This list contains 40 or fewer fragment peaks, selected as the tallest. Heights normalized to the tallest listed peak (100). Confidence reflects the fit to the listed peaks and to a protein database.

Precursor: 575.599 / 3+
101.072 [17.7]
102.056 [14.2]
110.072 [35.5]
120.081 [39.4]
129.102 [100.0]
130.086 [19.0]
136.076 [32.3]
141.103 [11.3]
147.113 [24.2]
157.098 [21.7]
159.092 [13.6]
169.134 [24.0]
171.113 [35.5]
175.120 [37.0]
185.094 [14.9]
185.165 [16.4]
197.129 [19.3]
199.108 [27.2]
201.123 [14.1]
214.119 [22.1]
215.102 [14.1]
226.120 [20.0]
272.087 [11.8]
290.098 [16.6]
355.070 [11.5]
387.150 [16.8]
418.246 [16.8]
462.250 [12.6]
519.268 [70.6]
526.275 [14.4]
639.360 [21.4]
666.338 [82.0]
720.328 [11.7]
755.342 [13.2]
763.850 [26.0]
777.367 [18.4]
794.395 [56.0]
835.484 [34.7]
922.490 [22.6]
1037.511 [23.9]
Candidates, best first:
- TPSSDAQ(+0.98)DKQFGTWR (high)
PTMs: deamidation on Q7
Calculated monoisotopic mass: 1723.7802 Da
Bond coverage: 9 of 14
Protein match: Translin-associated protein X (TSNAX, Q99598)
Organism: Homo sapiens
Residues the ladder does not order: T1-P2, S4-Q7, T13-W14
Identified fragments:
666.338 y5
519.268 y4
794.395 y6
120.081 imm F
175.120 y1
171.113 a2
199.108 b2
763.850 y13^2
1037.511 y8
922.490 y7
157.098 int(PS-CO)
777.367 y6-NH3
101.072 imm Q
387.150 int(PSSD)
290.098 int(SSD)
185.094 int(PS)
159.092 imm W
755.342 y13-NH3^2
462.250 y3
272.087 int(SSD-H2O)
720.328 y12^2

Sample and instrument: Derived from Homo sapiens. Protein digestion was performed with trypsin. Fragmentation | HCD.